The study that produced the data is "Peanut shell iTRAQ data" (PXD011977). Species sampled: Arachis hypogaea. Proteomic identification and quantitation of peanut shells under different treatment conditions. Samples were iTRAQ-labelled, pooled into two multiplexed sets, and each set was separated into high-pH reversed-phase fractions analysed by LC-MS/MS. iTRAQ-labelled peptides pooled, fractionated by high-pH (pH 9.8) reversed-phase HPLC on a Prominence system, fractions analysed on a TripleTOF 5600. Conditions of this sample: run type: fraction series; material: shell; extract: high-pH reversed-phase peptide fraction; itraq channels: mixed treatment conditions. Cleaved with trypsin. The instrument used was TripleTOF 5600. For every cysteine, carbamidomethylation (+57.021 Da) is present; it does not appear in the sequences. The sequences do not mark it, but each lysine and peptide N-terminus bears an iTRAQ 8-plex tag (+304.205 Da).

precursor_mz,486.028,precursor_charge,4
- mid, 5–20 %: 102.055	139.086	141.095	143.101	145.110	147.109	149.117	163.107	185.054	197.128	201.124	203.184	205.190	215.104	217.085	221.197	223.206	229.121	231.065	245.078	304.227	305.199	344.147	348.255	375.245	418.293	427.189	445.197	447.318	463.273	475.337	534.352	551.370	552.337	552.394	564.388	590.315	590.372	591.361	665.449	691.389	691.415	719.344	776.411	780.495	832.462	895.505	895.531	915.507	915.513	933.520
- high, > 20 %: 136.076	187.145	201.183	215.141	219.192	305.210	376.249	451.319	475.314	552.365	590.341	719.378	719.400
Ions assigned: 102.06 -> immonium E, 187.15 -> int IT-CO, 197.13 -> int IT-H2O, 215.10 -> int VD, 215.14 -> int IT, 245.08 -> int DE, 305.21 -> tag ion, 344.15 -> int VDE, 348.26 -> a1, 376.25 -> b1, 447.32 -> a2, 451.32 -> y1, 475.31 -> b2, 534.35 -> y2-H2O, 552.37 -> y2, 590.34 -> b3, 665.45 -> y3, 691.39 -> a4, 719.38 -> b4, 832.46 -> b5, 895.51 -> y5, 915.51 -> b6-H2O, 933.52 -> b6
Likeliest peptide: AVDEITLN(deam)DITK
Confidence: fairly confident
Other possibilities: n/a
Monoisotopic mass: 1940.0927 Da; Cleavages seen: 10 of 11; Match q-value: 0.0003; Observed mass: 1940.083 Da; Order not shown by the fragments: N8-D9